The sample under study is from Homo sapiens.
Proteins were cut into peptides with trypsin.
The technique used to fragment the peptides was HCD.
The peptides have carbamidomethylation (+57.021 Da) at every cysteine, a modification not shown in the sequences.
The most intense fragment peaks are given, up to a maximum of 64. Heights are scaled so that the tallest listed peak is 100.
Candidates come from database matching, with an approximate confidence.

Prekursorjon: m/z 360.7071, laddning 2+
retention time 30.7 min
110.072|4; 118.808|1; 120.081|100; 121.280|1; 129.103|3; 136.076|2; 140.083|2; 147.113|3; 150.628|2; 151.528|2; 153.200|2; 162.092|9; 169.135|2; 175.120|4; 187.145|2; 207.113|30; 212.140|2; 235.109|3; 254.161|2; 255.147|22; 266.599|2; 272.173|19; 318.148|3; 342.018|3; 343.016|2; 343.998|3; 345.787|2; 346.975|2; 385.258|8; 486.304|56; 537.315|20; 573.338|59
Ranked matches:
1. FSTLPR	firm, 99%
Formula: C33H53N9O9
Theoretical neutral mass: 719.3966 Da
Error: +4.2 ppm
Explained intensity: 81%
Bonds covered: 5 of 5
Neutral mass: 719.400 Da
Order not fixed by the main ion series: none
Fragment matches:
- 175.120: y1
- 272.173: y2
- 385.258: y3
- 486.304: y4
- 573.338: y5
- 235.109: b2
- 254.161: y2-H2O
- 255.147: y2-NH3
- 318.148: b3-H2O
- 207.113: a2
- 120.081: immonium F